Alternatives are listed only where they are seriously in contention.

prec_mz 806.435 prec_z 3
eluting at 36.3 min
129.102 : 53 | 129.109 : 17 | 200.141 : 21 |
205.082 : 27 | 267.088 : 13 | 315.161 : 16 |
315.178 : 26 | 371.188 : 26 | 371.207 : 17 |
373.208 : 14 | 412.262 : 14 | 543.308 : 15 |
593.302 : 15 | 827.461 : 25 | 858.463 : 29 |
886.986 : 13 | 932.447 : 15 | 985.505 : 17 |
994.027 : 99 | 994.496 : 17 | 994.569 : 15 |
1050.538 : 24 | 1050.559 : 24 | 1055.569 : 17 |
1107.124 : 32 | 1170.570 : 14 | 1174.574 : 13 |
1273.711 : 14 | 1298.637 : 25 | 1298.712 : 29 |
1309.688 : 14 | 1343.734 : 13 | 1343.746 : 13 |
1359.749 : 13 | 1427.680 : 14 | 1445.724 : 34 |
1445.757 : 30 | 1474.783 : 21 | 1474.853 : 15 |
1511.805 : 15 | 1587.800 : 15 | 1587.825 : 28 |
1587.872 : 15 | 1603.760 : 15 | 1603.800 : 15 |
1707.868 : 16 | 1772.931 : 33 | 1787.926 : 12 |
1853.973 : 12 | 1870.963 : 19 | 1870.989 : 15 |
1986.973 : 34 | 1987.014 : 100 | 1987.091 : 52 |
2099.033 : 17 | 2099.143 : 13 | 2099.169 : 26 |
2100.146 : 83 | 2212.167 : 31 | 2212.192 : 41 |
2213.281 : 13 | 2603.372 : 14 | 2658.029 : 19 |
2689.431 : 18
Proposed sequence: AKDVKFGADARALMLQGVDLLAD (90%)
Modified residues: none | Calculated monoisotopic mass: 2416.2784 Da | Explained intensity: 36% | Backbone bonds with an ion: 10 of 22 | From protein: 60 kDa heat shock protein, mitochondrial (HSPD1, P10809) | Protein positions: 27-49 | Organism: Homo sapiens | Neutral mass: 2416.283 Da | Stretches of unproven order: A1-K2, V4-L13, V18-D19, A22-D23
Explained peaks:
m/z 200.141: b2
m/z 205.082: y2
m/z 315.161: b3
m/z 858.463: b16^2
m/z 886.986: b17^2
m/z 985.505: b10-H2O
m/z 994.027: b19^2
m/z 1050.559: b20^2
m/z 1107.124: b21^2
m/z 1343.746: b13
m/z 1474.783: b14
m/z 1587.872: b15
m/z 1772.931: b17
m/z 1853.973: b18-H2O
m/z 1987.014: b19
m/z 2100.146: b20

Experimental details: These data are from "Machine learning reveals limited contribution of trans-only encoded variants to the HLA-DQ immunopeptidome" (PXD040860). The biological material was derived from Homo sapiens. Conditions of this sample: run type: fraction series; strain: IHW09063; material: HLA-homozygous B lymphoblastoid cells; medium: RPMI with 15% fetal bovine serum and sodium pyruvate; extract: HLA-DQ-bound peptides (SPVL3 antibody affinity eluate); fraction: RP-HPLC fraction 26. These are peptides measured without any protease digest. MS used: TripleTOF 5600.